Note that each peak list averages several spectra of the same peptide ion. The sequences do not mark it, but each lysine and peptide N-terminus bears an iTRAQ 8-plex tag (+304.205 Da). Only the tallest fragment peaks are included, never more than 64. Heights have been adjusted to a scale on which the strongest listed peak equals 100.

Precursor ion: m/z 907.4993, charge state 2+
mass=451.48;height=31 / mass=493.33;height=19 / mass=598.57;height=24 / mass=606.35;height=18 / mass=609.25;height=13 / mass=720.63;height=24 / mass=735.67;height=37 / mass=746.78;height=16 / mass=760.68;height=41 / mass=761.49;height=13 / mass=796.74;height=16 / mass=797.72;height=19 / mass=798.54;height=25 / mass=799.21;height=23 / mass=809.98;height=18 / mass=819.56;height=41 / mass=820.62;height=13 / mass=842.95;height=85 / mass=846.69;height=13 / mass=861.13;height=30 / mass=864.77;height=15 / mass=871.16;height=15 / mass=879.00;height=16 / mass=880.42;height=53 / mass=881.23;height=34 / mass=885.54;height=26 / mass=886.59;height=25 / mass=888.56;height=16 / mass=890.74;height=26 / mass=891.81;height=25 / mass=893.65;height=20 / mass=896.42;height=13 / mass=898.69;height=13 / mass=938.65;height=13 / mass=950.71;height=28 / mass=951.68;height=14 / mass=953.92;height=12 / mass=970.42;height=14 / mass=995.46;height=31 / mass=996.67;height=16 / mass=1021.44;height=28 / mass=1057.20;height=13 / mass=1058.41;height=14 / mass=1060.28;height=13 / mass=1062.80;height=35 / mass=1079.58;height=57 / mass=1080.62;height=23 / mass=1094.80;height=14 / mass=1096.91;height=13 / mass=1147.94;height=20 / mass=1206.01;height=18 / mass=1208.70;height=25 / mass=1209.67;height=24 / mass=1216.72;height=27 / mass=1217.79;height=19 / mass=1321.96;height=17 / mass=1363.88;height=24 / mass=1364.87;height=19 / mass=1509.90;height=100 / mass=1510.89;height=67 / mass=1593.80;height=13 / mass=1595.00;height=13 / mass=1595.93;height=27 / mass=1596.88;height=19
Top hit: GMLNVMEHFK, high, 99%
Elemental formula: C67[13C]14H132N20[15N]2O20S2
Theoretical neutral mass: 1812.9840 Da
Cleavages seen: 8 of 9
Residues whose order the peaks leave open: G1-M2
Ion assignments: {"y1": 451.48, "b2": 493.33, "y2": 598.57, "b3": 606.35, "b4": 720.63, "y3": 735.67, "b5": 819.56, "b5 isotope": 820.62, "y4-H2O": 846.69, "y4": 864.77, "p-H2O++": 898.69, "b6": 950.71, "b6 isotope": 951.68, "y5": 995.46, "b7": 1079.58, "b7 isotope": 1080.62, "y6": 1094.80, "y7": 1208.70, "b8": 1216.72, "b8 isotope": 1217.79, "y8": 1321.96, "b9": 1363.88, "b9 isotope": 1364.87}

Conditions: The biological material was derived from Arabidopsis thaliana. The spectra were recorded with CID fragmentation. The fragment scans are low resolution (about ±0.5 m/z).